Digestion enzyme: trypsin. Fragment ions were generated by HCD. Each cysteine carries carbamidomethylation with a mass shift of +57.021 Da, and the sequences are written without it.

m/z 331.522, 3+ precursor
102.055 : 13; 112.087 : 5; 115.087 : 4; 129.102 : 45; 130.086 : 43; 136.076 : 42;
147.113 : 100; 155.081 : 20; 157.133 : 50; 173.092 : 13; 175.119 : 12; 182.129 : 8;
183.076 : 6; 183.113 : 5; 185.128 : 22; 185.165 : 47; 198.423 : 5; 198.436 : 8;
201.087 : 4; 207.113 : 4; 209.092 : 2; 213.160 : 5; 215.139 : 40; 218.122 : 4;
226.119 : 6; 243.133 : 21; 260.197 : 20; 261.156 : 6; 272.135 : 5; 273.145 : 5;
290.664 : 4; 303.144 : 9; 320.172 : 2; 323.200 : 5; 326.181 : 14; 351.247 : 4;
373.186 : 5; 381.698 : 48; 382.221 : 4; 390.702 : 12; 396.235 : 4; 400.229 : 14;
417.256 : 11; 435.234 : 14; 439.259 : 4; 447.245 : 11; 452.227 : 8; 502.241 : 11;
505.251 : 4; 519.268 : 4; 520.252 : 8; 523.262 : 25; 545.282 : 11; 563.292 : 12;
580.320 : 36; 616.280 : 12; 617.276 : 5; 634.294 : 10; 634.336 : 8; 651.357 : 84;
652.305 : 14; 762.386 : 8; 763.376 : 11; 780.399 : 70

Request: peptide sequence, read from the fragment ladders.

Converting the precursor at m/z 331.522 (3+) to neutral mass gives 991.544 Da.

Reading from the C-terminal end, the y series starts at water plus a proton (19.018):
y1 147.113: +128.095 = K
y2 261.156: +114.043 = N
y3 417.256: +156.100 = R
y4 580.320: +163.064 = Y
y5 651.357: +71.037 = A
y6 780.399: +129.042 = E
From the last y ion to the intact peptide (MH+): 212.15 = a gap, perhaps L/I + V

What the steps support is [212.15 Da]EAYRNK; they leave the rest open.

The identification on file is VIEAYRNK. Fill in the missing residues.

212.15 Da is VI, whose residues add up to 212.152.
Whole peptide: calculated 991.545 Da, measured 991.544.

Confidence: very high, 99%
Annotated peaks: 102.06 -> imm(E), 112.09 -> imm(R-NH3), 129.10 -> y1-H2O, 130.09 -> y1-NH3, 136.08 -> imm(Y), 147.11 -> y1, 173.09 -> int EA-CO, 183.08 -> int EA-H2O, 185.17 -> a2, 201.09 -> int EA, 213.16 -> b2, 215.14 -> int IE-CO, 243.13 -> int IE, 261.16 -> y2, 290.66 -> y4^2, 320.17 -> int YR, 326.18 -> y5^2, 381.70 -> y6-H2O^2, 390.70 -> y6^2, 400.23 -> y3-NH3, 417.26 -> y3, 447.25 -> y7^2, 505.25 -> int AYRN, 520.25 -> int EAYR, 563.29 -> y4-NH3, 580.32 -> y4, 634.34 -> y5-NH3, 651.36 -> y5, 762.39 -> y6-H2O, 763.38 -> y6-NH3, 780.40 -> y6